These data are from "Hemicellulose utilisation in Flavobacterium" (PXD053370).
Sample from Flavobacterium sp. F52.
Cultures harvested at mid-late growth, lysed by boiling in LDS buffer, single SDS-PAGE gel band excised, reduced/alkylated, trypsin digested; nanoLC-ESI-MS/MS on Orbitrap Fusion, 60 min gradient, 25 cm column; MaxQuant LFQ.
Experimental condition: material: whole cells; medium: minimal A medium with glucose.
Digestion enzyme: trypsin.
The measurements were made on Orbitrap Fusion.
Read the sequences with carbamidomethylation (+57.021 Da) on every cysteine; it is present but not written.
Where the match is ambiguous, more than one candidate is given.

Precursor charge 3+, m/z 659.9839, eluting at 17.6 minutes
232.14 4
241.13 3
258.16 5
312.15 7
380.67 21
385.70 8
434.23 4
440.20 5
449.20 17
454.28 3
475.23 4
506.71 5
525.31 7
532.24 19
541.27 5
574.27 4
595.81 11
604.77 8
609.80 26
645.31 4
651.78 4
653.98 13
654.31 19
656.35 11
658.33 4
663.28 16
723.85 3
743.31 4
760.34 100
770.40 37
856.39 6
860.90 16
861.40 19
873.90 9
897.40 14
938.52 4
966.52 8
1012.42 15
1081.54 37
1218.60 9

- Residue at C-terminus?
  R, that is, arginine.

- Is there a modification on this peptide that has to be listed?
  Modifications to report: none.

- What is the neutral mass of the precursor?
  From (m/z − 1.00728) × 3 we get 1976.930 Da.

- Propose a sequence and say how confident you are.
  TRPVAMNPVDHPMGGGEGR
Certainty: 99%

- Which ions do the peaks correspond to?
  232.14 y2 | 241.13 b2-NH3 | 258.16 b2 | 312.15 internal PVD | 380.67 y8^2 | 385.70 b7^2 | 434.23 b8^2 | 440.20 y9-H2O^2 | 449.20 y9^2 | 454.28 b4 | 475.23 y5 | 506.71 y10^2 | 525.31 b5 | 532.24 y6 | 541.27 b10^2 | 574.27 y17^3 | 604.77 y12^2 | 609.80 b11^2 | 653.98 prec-H2O^3 | 654.31 prec-NH3^3 | 656.35 b6 | 658.33 b12^2 | 663.28 y7 | 723.85 b13^2 | 743.31 y8-NH3 | 760.34 y8 | 770.40 b7 | 860.90 y17^2 | 861.40 y17^2+i | 873.90 b17^2 | 897.40 y9 | 938.52 a9 | 966.52 b9 | 1012.42 y10 | 1081.54 b10 | 1218.60 b11